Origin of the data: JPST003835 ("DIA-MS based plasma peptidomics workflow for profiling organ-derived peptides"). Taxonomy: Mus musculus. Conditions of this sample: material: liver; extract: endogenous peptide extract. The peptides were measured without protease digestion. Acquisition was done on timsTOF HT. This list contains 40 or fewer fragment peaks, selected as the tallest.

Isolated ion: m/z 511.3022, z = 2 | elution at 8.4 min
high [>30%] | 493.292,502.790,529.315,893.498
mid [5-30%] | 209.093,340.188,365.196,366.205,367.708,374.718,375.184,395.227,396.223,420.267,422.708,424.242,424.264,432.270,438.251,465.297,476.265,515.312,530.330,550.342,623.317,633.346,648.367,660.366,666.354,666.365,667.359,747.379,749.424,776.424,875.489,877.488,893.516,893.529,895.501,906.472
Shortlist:
#1 KNIHPWVK - 0.99
Chemical formula: C49H76N14O10; Error: +2.9 ppm; Bonds covered: 5 of 7; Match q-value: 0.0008; Source protein: Carbamoyl-phosphate synthase [ammonia], mitochondrial (Cps1, Q8C196); Species: Mus musculus; Precursor neutral mass: 1020.590 Da
What each peak is: internal NIH (365.196) | b7++ (438.251) | a4+ (465.297) | b4-NH3+ (476.265) | b4+ (493.292) | precursor-NH3++ (502.790) | y4+ (529.315) | y5+ (666.365) | b6+ (776.424) | b7+ (875.489) | y7+ (893.498)